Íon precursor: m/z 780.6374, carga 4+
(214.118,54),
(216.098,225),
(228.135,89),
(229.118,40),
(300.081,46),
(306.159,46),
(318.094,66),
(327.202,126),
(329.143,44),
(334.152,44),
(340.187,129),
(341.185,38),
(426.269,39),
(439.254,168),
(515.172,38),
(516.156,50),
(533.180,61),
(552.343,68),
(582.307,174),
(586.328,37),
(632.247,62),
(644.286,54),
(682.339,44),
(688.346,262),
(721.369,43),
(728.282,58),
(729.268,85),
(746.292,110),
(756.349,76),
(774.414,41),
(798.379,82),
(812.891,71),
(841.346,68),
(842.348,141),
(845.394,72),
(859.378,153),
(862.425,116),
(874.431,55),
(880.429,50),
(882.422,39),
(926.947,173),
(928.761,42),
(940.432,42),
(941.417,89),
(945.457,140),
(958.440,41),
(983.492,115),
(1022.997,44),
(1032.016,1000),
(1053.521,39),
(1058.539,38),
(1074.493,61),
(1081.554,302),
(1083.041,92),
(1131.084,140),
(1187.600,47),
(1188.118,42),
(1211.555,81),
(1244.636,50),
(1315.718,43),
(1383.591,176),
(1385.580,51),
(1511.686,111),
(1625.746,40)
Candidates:
1. NTDSDVNLVVPLEVIKGDHEFTDYMIR 99%
Molecular formula: C137H215N35O46S
Theoretical neutral mass: 3118.5281 Da
Protein match: Cap-specific mRNA (nucleoside-2'-O-)-methyltransferase 1 (CMTR1, Q8N1G2)
Protein's organism: Homo sapiens
Neutral mass: 3118.520 Da
Order not fixed by the main ion series: N1-T2, D3-D5, G17-D18, T22-D23, Y24-R27
Annotation: [(214.118, "int. VN"), (216.098, "b2"), (228.135, "int. NL"), (229.118, "int. EV"), (300.081, "int. DSD-H2O"), (318.094, "int. DSD"), (327.202, "int. VNL"), (329.143, "int. DVN"), (340.187, "int. PLE"), (426.269, "int. VNLV"), (439.254, "int. VPLE"), (515.172, "b5-H2O"), (516.156, "b5-NH3"), (533.180, "b5"), (582.307, "y4"), (632.247, "b6"), (688.346, "y17³⁺"), (721.369, "y18³⁺"), (728.282, "b7-H2O"), (729.268, "b7-NH3"), (746.292, "b7"), (756.349, "y12²⁺"), (798.379, "y6"), (812.891, "y13²⁺"), (842.348, "b8-NH3"), (859.378, "b8"), (862.425, "y14²⁺"), (926.947, "y15²⁺"), (940.432, "b9-H2O"), (941.417, "b9-NH3"), (945.457, "y7"), (958.440, "b9"), (983.492, "y16²⁺"), (1032.016, "y17²⁺"), (1074.493, "y8"), (1081.554, "y18²⁺"), (1131.084, "y19²⁺"), (1211.555, "y9"), (1244.636, "y21²⁺"), (1383.591, "y11"), (1511.686, "y12")]

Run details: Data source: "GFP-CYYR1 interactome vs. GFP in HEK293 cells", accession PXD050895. The biological source of the sample is Homo sapiens. Sample conditions: strain: HEK293; material: cell lysate; extract: GFP-Trap affinity pull-down. Protease: trypsin. Spectra were acquired by HCD fragmentation; the instrument was Q Exactive HF-X.